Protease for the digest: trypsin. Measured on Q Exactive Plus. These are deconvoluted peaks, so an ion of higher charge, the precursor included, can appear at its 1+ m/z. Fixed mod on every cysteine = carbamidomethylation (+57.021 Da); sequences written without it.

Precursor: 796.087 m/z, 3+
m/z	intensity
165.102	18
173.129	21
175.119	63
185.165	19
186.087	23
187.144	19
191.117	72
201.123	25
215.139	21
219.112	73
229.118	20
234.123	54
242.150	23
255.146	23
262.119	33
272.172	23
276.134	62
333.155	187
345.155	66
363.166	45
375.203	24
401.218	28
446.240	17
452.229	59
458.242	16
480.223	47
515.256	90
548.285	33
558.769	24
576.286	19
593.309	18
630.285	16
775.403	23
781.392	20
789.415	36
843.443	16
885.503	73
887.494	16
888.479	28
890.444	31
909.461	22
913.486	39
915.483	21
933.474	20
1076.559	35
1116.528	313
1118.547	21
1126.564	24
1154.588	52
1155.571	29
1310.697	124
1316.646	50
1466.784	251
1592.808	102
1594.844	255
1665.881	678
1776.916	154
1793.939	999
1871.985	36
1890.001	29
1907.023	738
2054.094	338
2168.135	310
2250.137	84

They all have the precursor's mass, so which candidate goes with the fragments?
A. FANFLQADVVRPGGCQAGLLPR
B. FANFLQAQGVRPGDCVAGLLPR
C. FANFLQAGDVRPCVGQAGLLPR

B (FANFLQAQGVRPGDCVAGLLPR). Counting the matched b and y ions gives 12 for A, 17 for B and 12 for C.

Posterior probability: 99%
Annotated peaks:
175.119 → y1
186.087 → internal-AN
191.117 → a2
219.112 → b2
234.123 → internal-NF-CO
242.150 → internal-LQ
255.146 → y2-NH3
262.119 → internal-NF
272.172 → y2
333.155 → b3
375.203 → internal-NFL
446.240 → internal-ANFL
452.229 → a4
480.223 → b4
576.286 → b5-NH3
593.309 → b5
789.415 → y15-NH3^2+
885.503 → y8
1076.559 → b10
1154.588 → y11
1310.697 → y12
1466.784 → y14
1594.844 → y15
1665.881 → y16
1776.916 → y17-NH3
1793.939 → y17
1890.001 → y18-NH3
1907.023 → y18
2054.094 → y19
2168.135 → y20